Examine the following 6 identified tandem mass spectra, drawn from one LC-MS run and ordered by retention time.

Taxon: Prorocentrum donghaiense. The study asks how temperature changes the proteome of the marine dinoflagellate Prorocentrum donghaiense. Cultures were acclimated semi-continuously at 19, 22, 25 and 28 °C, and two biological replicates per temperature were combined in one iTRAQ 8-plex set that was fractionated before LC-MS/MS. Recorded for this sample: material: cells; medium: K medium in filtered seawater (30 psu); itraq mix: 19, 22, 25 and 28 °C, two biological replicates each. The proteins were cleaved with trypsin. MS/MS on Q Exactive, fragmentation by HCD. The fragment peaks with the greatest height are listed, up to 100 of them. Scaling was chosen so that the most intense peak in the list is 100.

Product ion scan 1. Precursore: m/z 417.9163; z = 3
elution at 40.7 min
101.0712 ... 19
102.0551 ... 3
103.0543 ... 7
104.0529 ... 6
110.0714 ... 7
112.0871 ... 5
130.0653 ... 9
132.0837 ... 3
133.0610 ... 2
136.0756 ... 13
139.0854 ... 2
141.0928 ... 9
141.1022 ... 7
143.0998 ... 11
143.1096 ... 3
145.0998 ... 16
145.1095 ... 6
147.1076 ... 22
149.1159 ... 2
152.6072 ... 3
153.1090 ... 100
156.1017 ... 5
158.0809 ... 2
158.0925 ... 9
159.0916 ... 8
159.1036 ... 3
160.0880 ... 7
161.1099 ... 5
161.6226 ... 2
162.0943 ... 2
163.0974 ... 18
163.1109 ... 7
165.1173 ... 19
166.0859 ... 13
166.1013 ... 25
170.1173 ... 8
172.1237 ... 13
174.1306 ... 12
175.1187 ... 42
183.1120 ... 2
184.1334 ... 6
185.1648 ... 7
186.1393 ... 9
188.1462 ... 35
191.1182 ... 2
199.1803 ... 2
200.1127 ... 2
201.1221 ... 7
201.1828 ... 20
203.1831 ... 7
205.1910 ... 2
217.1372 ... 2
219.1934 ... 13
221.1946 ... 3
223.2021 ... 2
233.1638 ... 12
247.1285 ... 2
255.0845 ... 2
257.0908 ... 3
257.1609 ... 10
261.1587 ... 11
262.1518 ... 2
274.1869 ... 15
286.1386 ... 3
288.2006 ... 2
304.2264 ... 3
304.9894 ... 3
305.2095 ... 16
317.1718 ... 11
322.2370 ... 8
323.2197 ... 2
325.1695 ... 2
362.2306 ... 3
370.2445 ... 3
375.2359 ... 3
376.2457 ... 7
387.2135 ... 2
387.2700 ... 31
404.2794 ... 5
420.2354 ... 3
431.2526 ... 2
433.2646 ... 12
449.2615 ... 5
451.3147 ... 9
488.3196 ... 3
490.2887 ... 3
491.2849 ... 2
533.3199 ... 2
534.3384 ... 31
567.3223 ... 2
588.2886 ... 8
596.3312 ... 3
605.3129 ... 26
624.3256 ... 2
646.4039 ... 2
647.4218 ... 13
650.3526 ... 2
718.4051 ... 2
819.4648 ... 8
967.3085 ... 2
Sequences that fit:
  (+304.21)-QGDLFLVR: confident, 99%
Error: -1.5 ppm
Fragment ions:
m/z 101.0712: imm(Q)
m/z 112.0871: imm(R-NH3)
m/z 158.0925: y1-NH3
m/z 175.1187: y1
m/z 257.1609: y2-NH3
m/z 274.1869: y2
m/z 286.1386: int(GDL)
m/z 305.2095: intact tag
m/z 370.2445: y3-NH3
m/z 387.2700: y3
m/z 433.2646: b1
m/z 490.2887: b2
m/z 534.3384: y4
m/z 588.2886: b3-NH3
m/z 605.3129: b3
m/z 647.4218: y5
m/z 718.4051: b4
m/z 819.4648: y7

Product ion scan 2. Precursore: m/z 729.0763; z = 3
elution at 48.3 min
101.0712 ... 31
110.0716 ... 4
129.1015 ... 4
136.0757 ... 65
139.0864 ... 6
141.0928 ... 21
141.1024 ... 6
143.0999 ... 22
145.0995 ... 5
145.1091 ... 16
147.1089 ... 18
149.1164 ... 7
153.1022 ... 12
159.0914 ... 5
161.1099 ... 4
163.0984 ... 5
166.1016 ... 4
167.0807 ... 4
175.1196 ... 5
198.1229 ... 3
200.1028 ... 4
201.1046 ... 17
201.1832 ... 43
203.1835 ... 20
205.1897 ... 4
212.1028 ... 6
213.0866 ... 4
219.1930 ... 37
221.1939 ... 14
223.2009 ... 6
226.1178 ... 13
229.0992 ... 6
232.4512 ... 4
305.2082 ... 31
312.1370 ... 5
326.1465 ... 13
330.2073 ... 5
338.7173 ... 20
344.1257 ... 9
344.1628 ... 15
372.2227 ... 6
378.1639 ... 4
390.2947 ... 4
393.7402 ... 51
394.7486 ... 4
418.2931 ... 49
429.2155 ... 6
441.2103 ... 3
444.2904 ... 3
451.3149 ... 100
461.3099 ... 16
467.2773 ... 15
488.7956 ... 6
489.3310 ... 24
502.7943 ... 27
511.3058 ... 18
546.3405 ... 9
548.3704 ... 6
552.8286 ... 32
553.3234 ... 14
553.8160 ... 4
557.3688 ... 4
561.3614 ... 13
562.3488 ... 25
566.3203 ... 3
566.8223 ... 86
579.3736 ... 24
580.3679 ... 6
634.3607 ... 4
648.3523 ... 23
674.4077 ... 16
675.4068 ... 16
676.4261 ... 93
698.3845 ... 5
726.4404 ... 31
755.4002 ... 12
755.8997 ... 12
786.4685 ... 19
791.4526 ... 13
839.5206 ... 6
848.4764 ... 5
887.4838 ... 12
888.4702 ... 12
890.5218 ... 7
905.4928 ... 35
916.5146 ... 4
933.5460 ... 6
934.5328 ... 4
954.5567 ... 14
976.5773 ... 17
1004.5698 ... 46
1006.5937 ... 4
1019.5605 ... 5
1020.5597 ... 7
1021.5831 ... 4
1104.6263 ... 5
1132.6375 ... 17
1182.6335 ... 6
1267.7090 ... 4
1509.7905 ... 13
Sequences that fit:
  (+304.21)-RLPDFAQYVDPQK(+304.21): confident, 99%
Error: -3.7 ppm
Fragment ions:
m/z 101.0712: imm(Q)
m/z 136.0757: imm(Y)
m/z 198.1229: int(PQ-CO)
m/z 200.1028: int(AQ)
m/z 213.0866: int(PD)
m/z 226.1178: int(PQ)
m/z 330.2073: y3-NH3 2+
m/z 338.7173: y3 2+
m/z 378.1639: int(YVD)
m/z 393.7402: b4 2+
m/z 451.3149: y1
m/z 461.3099: b1
m/z 467.2773: b5 2+
m/z 502.7943: b6 2+
m/z 557.3688: b2-NH3
m/z 561.3614: y2-H2O
m/z 562.3488: y2-NH3
m/z 566.8223: b7 2+
m/z 579.3736: y2
m/z 648.3523: b8 2+
m/z 676.4261: y3
m/z 755.4002: b10 2+
m/z 755.8997: b10 2+ isotope
m/z 786.4685: b4
m/z 791.4526: y4
m/z 890.5218: y5
m/z 916.5146: b5-NH3
m/z 933.5460: b5
m/z 976.5773: a6
m/z 1004.5698: b6
m/z 1132.6375: b7
m/z 1509.7905: b10

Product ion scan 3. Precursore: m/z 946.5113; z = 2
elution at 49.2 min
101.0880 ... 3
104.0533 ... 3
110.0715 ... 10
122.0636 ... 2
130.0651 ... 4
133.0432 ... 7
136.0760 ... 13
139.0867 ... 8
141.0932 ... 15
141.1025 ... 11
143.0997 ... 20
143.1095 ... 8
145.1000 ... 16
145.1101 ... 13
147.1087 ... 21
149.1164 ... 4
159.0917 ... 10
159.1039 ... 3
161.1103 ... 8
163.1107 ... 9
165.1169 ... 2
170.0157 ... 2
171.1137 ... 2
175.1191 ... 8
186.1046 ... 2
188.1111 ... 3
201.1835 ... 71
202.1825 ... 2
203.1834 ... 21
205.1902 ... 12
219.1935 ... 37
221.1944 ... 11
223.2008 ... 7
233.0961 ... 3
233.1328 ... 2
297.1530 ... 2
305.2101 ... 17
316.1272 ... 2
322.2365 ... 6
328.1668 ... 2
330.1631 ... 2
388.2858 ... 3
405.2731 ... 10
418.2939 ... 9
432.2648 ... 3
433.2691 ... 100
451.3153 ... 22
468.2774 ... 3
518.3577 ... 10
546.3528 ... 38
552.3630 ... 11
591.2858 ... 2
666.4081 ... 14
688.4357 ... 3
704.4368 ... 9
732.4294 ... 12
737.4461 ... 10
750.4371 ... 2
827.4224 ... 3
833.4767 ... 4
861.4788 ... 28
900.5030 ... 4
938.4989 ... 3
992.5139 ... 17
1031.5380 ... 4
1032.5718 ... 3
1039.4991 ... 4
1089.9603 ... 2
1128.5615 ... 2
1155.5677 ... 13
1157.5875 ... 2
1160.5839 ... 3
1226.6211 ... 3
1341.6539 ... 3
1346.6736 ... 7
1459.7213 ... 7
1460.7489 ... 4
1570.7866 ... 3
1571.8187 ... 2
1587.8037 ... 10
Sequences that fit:
  (+304.21)-QLWEMYANTK(+304.21): confident, 99%
Error: -2.3 ppm
Fragment ions:
m/z 104.0533: imm(M)
m/z 136.0760: imm(Y)
m/z 159.0917: imm(W)
m/z 305.2101: intact tag
m/z 316.1272: int(WE)
m/z 405.2731: a1
m/z 433.2691: b1
m/z 451.3153: y1
m/z 518.3577: a2
m/z 546.3528: b2
m/z 552.3630: y2
m/z 666.4081: y3
m/z 704.4368: a3
m/z 732.4294: b3
m/z 737.4461: y4
m/z 833.4767: a4
m/z 861.4788: b4
m/z 900.5030: y5
m/z 992.5139: b5
m/z 1031.5380: y6
m/z 1155.5677: b6
m/z 1160.5839: y7
m/z 1226.6211: b7
m/z 1346.6736: y8

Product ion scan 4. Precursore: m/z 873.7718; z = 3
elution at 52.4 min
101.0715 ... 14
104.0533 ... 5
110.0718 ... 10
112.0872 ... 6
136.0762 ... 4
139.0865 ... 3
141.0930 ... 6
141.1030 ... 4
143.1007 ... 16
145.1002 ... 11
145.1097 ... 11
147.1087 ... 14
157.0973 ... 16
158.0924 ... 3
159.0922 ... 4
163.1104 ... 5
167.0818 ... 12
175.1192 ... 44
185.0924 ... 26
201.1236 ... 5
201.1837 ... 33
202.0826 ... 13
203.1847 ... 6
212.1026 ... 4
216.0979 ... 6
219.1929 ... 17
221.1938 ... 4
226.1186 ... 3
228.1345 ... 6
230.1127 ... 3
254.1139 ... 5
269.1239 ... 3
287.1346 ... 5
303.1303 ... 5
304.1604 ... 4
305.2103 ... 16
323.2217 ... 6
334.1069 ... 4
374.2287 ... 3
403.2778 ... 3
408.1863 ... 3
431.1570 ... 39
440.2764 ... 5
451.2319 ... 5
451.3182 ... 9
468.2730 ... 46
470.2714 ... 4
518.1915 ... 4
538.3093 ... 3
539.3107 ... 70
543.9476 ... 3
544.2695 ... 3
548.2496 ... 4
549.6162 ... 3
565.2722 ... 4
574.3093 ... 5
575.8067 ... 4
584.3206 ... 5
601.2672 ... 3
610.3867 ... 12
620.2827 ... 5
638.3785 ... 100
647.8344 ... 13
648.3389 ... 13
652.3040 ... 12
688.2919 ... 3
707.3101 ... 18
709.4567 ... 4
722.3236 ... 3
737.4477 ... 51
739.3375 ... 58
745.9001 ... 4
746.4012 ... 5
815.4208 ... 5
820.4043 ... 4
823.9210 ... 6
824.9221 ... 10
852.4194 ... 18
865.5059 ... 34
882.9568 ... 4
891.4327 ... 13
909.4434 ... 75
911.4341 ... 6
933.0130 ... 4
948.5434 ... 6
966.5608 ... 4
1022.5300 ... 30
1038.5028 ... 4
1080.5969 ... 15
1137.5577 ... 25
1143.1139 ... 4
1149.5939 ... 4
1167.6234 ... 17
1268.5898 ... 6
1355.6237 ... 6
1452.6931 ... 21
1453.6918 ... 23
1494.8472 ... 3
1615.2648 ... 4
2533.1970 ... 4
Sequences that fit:
  (+304.21)-YAVVQTNSPSMDIGISSNFER: confident, 99%
Error: -0.7 ppm
Fragment ions:
m/z 101.0715: imm(Q)
m/z 104.0533: imm(M)
m/z 112.0872: imm(R-NH3)
m/z 136.0762: imm(Y)
m/z 157.0973: int(SP-CO)
m/z 158.0924: y1-NH3
m/z 167.0818: int(SP-H2O)
m/z 175.1192: y1
m/z 185.0924: int(SP)
m/z 201.1236: int(IS)
m/z 202.0826: int(NS)
m/z 212.1026: int(QT-H2O)
m/z 216.0979: int(TN)
m/z 226.1186: y3 2+
m/z 228.1345: int(VQ)
m/z 230.1127: int(QT)
m/z 287.1346: y2-NH3
m/z 303.1303: int(TNS)
m/z 304.1604: y2
m/z 305.2103: intact tag
m/z 334.1069: int(SMD)
m/z 431.1570: int(PSMD)
m/z 440.2764: a1
m/z 451.2319: y3
m/z 468.2730: b1
m/z 539.3107: b2
m/z 548.2496: y4-NH3
m/z 565.2722: y4
m/z 601.2672: int(PSMDIG)
m/z 610.3867: a3
m/z 638.3785: b3
m/z 652.3040: y5
m/z 709.4567: a4
m/z 737.4477: b4
m/z 739.3375: y6
m/z 852.4194: y7
m/z 865.5059: b5
m/z 891.4327: y8-H2O
m/z 909.4434: y8
m/z 948.5434: b6-H2O
m/z 966.5608: b6
m/z 1022.5300: y9
m/z 1080.5969: b7
m/z 1137.5577: y10
m/z 1167.6234: b8
m/z 1268.5898: y11
m/z 1355.6237: y12
m/z 1452.6931: y13
m/z 1453.6918: y13 isotope

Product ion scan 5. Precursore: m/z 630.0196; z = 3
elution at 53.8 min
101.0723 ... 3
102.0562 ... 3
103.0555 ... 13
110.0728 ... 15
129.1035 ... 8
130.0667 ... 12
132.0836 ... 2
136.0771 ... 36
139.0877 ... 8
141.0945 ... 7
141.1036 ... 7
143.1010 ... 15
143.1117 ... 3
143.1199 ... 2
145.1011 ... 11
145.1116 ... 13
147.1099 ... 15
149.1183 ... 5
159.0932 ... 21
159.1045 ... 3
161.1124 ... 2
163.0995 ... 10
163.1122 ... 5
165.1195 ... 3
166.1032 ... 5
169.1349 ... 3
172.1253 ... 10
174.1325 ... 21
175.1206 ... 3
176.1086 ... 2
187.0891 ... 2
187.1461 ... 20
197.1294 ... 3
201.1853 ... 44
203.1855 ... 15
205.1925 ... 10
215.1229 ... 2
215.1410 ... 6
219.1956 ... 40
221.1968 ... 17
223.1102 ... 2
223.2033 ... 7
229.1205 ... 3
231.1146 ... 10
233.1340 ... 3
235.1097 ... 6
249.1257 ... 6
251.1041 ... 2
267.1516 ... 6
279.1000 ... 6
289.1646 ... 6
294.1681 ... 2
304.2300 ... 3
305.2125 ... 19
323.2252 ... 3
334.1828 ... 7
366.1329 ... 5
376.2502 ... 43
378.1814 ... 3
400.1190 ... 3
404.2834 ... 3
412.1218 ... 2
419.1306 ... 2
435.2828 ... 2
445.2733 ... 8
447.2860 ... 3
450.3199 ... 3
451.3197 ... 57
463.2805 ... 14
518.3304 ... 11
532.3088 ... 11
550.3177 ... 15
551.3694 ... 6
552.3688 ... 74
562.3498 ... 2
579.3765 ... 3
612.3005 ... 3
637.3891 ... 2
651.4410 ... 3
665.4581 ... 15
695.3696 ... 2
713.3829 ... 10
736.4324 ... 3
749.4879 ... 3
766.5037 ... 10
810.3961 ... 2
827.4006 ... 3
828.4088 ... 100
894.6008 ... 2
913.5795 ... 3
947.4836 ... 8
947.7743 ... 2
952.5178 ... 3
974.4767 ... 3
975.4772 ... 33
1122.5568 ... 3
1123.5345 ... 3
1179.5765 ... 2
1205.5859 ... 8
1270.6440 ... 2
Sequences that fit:
  (+304.21)-ASSYDFFTITK(+304.21): fairly confident, 90%
Error: +6.9 ppm
Fragment ions:
m/z 136.0771: imm(Y)
m/z 187.1461: int(TI-CO)
m/z 197.1294: int(TI-H2O)
m/z 215.1410: int(TI)
m/z 223.1102: int(SY-CO)
m/z 231.1146: int(FT-H2O)
m/z 249.1257: int(FT)
m/z 251.1041: int(SY)
m/z 279.1000: int(YD)
m/z 305.2125: intact tag
m/z 366.1329: int(SYD)
m/z 376.2502: b1
m/z 435.2828: a2
m/z 445.2733: b2-H2O
m/z 451.3197: y1
m/z 463.2805: b2
m/z 532.3088: b3-H2O
m/z 550.3177: b3
m/z 552.3688: y2
m/z 665.4581: y3
m/z 695.3696: b4-H2O
m/z 713.3829: b4
m/z 766.5037: y4
m/z 810.3961: b5-H2O
m/z 828.4088: b5
m/z 913.5795: y5
m/z 947.4836: a6
m/z 975.4772: b6
m/z 1122.5568: b7
m/z 1205.5859: b8-H2O

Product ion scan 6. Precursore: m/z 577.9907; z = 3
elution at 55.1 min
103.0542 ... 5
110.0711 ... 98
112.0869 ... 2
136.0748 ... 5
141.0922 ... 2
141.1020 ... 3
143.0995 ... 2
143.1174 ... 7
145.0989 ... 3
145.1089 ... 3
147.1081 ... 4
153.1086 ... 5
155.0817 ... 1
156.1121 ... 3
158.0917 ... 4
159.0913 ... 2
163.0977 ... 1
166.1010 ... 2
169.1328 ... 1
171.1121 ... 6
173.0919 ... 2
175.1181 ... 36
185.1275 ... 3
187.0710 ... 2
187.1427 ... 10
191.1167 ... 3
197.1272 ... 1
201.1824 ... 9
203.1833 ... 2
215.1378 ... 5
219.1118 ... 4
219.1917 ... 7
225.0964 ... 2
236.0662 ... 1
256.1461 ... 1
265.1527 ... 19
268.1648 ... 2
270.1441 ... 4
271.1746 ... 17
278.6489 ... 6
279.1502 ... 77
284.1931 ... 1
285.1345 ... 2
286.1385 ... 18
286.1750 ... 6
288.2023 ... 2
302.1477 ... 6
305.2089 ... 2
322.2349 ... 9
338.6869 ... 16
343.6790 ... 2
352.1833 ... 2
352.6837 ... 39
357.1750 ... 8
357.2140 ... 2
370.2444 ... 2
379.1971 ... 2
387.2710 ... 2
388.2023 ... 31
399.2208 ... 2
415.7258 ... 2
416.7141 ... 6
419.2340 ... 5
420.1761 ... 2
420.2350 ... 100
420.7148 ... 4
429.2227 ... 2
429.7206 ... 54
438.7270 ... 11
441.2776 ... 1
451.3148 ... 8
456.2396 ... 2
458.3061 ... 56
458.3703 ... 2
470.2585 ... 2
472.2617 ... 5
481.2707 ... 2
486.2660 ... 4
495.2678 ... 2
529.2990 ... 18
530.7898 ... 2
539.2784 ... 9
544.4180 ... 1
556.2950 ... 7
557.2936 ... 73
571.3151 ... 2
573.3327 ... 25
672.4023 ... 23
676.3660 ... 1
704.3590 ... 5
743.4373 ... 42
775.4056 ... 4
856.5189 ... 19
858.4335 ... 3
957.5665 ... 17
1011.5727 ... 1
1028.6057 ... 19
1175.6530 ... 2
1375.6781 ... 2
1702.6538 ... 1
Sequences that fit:
  (+304.21)-DHFATLAVDAVLR: confident, 99%
Error: -6.9 ppm
Fragment ions:
m/z 110.0711: imm(H)
m/z 112.0869: imm(R-NH3)
m/z 143.1174: int(AV-CO)
m/z 155.0817: int(AT-H2O)
m/z 158.0917: y1-NH3
m/z 171.1121: int(AV)
m/z 173.0919: int(AT)
m/z 175.1181: y1
m/z 185.1275: int(LA)
m/z 187.0710: int(DA)
m/z 187.1427: int(TL-CO)
m/z 191.1167: int(FA-CO)
m/z 197.1272: int(TL-H2O)
m/z 215.1378: int(TL)
m/z 219.1118: int(FA)
m/z 268.1648: int(ATL-H2O)
m/z 270.1441: b2-H2O 2+
m/z 271.1746: y2-NH3
m/z 279.1502: b2 2+
m/z 284.1931: int(LAV)
m/z 285.1345: int(HF)
m/z 286.1385: int(AVD)
m/z 286.1750: int(ATL)
m/z 288.2023: y2
m/z 305.2089: intact tag
m/z 343.6790: b3-H2O 2+
m/z 352.6837: b3 2+
m/z 357.1750: int(AVDA)
m/z 357.2140: int(ATLA)
m/z 370.2444: y3-NH3
m/z 379.1971: b4-H2O 2+
m/z 387.2710: y3
m/z 388.2023: b4 2+
m/z 399.2208: int(LAVD)
m/z 420.2350: b1
m/z 429.7206: b5-H2O 2+
m/z 438.7270: b5 2+
m/z 441.2776: y4-NH3
m/z 458.3061: y4
m/z 486.2660: b6-H2O 2+
m/z 495.2678: b6 2+
m/z 529.2990: a2
m/z 530.7898: b7 2+
m/z 539.2784: b2-H2O
m/z 556.2950: y5-NH3
m/z 557.2936: b2
m/z 571.3151: b8-H2O 2+
m/z 573.3327: y5
m/z 672.4023: y6
m/z 676.3660: a3
m/z 704.3590: b3
m/z 743.4373: y7
m/z 775.4056: b4
m/z 856.5189: y8
m/z 858.4335: b5-H2O
m/z 957.5665: y9
m/z 1011.5727: y10-NH3
m/z 1028.6057: y10
m/z 1175.6530: y11